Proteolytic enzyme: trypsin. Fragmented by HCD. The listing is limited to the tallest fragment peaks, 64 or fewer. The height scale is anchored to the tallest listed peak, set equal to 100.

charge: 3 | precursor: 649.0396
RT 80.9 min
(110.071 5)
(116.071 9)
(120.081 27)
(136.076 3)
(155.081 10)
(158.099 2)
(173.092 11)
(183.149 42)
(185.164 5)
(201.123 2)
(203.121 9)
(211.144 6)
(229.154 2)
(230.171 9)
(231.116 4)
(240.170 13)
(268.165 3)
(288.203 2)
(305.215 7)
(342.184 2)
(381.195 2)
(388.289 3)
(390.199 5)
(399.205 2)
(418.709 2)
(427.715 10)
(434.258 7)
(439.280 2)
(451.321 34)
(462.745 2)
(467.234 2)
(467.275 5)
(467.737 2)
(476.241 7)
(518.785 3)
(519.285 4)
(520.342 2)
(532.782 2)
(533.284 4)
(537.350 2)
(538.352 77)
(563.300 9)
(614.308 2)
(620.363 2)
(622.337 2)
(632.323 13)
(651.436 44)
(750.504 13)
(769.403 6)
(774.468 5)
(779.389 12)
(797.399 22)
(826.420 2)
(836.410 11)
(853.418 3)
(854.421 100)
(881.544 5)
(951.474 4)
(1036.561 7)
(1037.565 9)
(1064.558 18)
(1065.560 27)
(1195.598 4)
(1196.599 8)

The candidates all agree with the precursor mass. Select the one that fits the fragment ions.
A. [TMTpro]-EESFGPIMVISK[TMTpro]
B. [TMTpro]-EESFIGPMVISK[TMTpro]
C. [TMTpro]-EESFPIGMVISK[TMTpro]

A, that is, [TMTpro]-EESFGPIMVISK[TMTpro]. b and y ion matches: 12 for A, 10 for B and 10 for C.

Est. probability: 99%
Annotated peaks: b(5) (854.421), y(2) (538.352), y(3) (651.436), int. PI-CO (183.149), y(1) (451.321), immonium F (120.081), b(4) (797.399), b(7) (1064.558), b(3)-H2O (632.323), y(4) (750.504), b(4)-H2O (779.389), b(5)-H2O (836.410), int. GP (155.081), b(2) (563.300), int. MV-CO (203.121), b(1) (434.258), tag ion (305.215), a(7) (1036.561), int. PI (211.144), a(4) (769.403), y(5) (881.544), int. MV (231.116), b(8) (1195.598), b(6) (951.474), int. GPI (268.165), int. PIM (342.184), int. GPIM (399.205), a(3) (622.337), y(2)-H2O (520.342), a(5) (826.420), int. IS (201.123)